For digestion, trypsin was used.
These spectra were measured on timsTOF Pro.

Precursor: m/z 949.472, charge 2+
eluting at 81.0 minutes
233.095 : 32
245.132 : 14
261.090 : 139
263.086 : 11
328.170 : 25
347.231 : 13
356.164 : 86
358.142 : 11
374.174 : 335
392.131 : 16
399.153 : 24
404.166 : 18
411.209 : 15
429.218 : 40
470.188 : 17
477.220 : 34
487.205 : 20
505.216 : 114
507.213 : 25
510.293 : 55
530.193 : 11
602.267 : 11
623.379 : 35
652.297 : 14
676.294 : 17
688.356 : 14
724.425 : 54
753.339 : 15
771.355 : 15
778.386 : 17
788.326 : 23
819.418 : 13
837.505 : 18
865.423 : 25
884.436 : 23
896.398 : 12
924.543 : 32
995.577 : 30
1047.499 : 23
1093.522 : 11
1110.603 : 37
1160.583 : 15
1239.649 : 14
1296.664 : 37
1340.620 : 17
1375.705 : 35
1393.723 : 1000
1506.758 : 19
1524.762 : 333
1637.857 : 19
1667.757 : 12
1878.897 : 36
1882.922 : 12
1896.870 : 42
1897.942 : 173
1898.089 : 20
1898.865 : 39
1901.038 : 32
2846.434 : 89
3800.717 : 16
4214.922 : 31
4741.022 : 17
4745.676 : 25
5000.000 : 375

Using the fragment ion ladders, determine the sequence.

For precursor m/z 949.472 and charge 2+: neutral mass 1896.929 Da.

Beginning at water plus a proton (19.018), read the y ions from the C-terminus:
y(n) 347.231: +328.213 = a gap, not read here
y(n) 510.293: +163.062 = Y
y(n) 623.379: +113.086 = L/I
y(n) 724.425: +101.046 = T
y(n) 837.505: +113.080 = L/I
y(n) 924.543: +87.038 = S
y(n) 995.577: +71.034 = A
y(n) 1110.603: +115.026 = D
y(n) 1239.649: +129.046 = E
y(n) 1296.664: +57.015 = G
y(n) 1393.723: +97.059 = P
y(n) 1524.762: +131.039 = M
y(n) 1637.857: +113.095 = L/I
From the last y ion up to MH+: 260.08 = a mass that would fit E + M

b series, N-terminal end first, starting from the mass of a proton (1.007):
b2 261.090: +260.083 = a mass that would fit E + M
b3 374.174: +113.084 = L/I
b4 505.216: +131.042 = M
b5 602.267: +97.051 = P
b7 788.326: +186.059 = a mass that would fit A + D, or E + G

Reading, N- to C-terminus: [260.083]LMPGEDASLTLY[328.213] (unresolved stretches are given as masses). L stands for leucine or isoleucine, which have the same mass.

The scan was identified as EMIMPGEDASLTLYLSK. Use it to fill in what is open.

260.083: EM, 260.083 by calculation
328.213: LSK, 328.211 by calculation
Calculated mass 1896.921 Da; observed 1896.929 Da.

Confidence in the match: very strong
Annotation: a2 233.095, internal MI 245.132, b2 261.090, y3 347.231, b3-H2O 356.164, b3 374.174, internal PGED 399.153, internal PGEDA 470.188, a4 477.220, b4-H2O 487.205, b4 505.216, y4 510.293, b5 602.267, y5 623.379, y13-H2O 2+ 688.356, y6 724.425, b7 788.326, y15 2+ 819.418, y7 837.505, y8 924.543, y9 995.577, y10 1110.603, y11 1239.649, y12 1296.664, y13-H2O 1375.705, y13 1393.723, y14-H2O 1506.758, y14 1524.762, y15 1637.857